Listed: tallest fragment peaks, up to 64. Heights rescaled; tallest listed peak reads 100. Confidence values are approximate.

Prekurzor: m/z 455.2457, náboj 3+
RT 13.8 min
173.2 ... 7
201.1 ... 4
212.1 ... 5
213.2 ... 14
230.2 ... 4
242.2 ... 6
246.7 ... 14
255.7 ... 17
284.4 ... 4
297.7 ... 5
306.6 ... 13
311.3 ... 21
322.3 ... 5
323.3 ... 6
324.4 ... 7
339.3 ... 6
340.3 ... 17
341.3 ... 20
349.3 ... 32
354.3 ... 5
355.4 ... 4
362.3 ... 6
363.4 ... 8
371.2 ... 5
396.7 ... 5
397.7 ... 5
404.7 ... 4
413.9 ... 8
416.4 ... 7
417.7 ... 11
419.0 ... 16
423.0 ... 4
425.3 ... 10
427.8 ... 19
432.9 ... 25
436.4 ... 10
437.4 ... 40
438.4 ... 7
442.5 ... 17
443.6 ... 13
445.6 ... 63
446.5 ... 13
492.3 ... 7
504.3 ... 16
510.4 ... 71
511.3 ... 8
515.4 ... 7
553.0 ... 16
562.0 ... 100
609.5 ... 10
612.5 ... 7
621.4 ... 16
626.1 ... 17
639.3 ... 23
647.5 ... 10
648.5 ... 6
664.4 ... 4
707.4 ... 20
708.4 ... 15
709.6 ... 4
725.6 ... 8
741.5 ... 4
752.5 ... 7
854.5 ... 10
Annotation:
mz,ion
510.4,y4
255.7,y4^2
639.3,y5 +E
752.5,y6 +I
425.3,y7^2 +P
504.3,y9^2 +TG
562.0,y10^2 +D
626.1,y11^2 +K
417.7,y11^3
242.2,b2 +LK
515.4,b5 +DTG
306.6,b6^2 +P
363.4,b7^2 +I
854.5,b8 +E
427.8,b8^2
609.5,b11^2 +PEH
492.3,y4-18
553.0,y10-18^2
707.4,b7-18
511.3,y4+i
ID: LKDTGPIEPEHK (very strong, 99%)
Chemical formula: C60H98N16O20; Calculated monoisotopic mass: 1362.7143 Da; Intensity explained: 44%; Bonds covered: 8 of 11; Order not shown by the fragments: T4-G5, P9-H11

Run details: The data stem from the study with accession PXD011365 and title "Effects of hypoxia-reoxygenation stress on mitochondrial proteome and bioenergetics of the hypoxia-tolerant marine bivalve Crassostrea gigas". The biological material was derived from Magallana gigas. The peptides come from proteins digested with trypsin. For these spectra the fragmentation method was CID. Fragment m/z values are accurate only to about 0.5.